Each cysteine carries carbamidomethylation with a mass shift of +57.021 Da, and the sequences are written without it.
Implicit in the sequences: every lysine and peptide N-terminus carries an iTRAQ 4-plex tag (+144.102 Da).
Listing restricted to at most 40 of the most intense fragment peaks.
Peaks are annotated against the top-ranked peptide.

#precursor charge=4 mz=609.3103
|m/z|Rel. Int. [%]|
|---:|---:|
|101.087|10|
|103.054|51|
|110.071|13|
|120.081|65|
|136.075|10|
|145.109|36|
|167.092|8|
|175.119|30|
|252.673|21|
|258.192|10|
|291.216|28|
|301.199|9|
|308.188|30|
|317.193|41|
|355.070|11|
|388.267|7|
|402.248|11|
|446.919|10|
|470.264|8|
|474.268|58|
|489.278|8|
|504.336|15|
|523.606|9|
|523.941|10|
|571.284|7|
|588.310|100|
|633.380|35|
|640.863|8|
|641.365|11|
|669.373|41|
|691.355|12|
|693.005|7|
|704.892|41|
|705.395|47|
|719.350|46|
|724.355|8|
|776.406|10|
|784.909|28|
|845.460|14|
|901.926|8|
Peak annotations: 120.081 [imm(F)], 136.075 [imm(Y)], 145.109 [whole tag], 175.119 [y1], 252.673 [y3^2+], 258.192 [b1], 308.188 [y4-H2O^2+], 317.193 [y4^2+], 470.264 [y10^3+], 474.268 [b3], 504.336 [y3], 523.606 [y11^3+], 523.941 [y11^3+ isotope], 571.284 [b4-NH3], 588.310 [b4], 633.380 [y4], 640.863 [y8^2+], 641.365 [y8^2+ isotope], 669.373 [y9^2+], 691.355 [a5], 704.892 [y10^2+], 705.395 [y10^2+ isotope], 719.350 [b5], 784.909 [y11^2+], 845.460 [y6]
Peptide: ITDNMFCAGYKPDEGKR
Confidence: confident
Mods: only the fixed ones
Molecular formula: C97[13C]9H168N27[15N]3O31S2
Monoisotopic mass: 2433.2146 Da
Precursor mass error: -1.0 ppm
Intensity explained: 79%
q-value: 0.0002
Protein match: Prothrombin (F2, P00734)
Position in protein: 544-560
Organism: Homo sapiens
Order taken from the database: T2-D3, Y10-K11, P12-D13, G15-K16

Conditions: organism=Homo sapiens. Sample conditions: material: brain vessel tissue; groups in itraq mix: control and three intracranial aneurysm subgroups (pooled). The protease used was trypsin. Instrument: LTQ Orbitrap (fragmentation by HCD).